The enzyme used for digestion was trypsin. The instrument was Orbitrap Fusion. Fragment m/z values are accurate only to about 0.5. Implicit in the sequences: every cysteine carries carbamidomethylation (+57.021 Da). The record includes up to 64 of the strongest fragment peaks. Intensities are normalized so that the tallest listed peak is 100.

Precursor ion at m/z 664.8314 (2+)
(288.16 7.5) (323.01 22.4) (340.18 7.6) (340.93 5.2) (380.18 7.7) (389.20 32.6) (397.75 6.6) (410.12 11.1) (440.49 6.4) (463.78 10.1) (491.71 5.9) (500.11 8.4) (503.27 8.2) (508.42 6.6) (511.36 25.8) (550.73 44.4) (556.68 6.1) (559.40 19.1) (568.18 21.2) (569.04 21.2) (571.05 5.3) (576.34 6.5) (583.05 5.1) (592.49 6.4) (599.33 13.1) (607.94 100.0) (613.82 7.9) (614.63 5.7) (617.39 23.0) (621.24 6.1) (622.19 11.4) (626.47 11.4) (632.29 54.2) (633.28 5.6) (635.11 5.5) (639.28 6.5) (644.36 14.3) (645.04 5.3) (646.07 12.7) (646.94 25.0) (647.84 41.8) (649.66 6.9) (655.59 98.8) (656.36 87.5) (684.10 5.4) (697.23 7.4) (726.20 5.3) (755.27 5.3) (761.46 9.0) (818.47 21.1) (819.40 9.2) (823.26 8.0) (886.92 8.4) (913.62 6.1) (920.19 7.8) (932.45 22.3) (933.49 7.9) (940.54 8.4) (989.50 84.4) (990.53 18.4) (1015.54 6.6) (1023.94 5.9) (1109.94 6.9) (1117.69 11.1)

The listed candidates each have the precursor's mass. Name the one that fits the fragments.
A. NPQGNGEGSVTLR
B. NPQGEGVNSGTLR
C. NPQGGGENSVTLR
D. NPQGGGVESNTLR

Candidate A. How many b and y ions does each candidate match? 16 for A, 11 for B, 12 for C and 13 for D.

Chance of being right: 99%
Peaks accounted for: 288.16 y2; 323.01 b3-NH3; 340.18 b3; 380.18 b4-NH3; 389.20 y3; 511.36 b5; 559.40 y11++; 568.18 b6; 607.94 y12++; 632.29 y6; 633.28 y6 13C; 655.59 prec-H2O++; 697.23 b7; 761.46 y7; 818.47 y8; 819.40 y8 13C; 823.26 b9-H2O; 932.45 y9; 933.49 y9 13C; 940.54 b10; 989.50 y10; 990.53 y10 13C; 1117.69 y11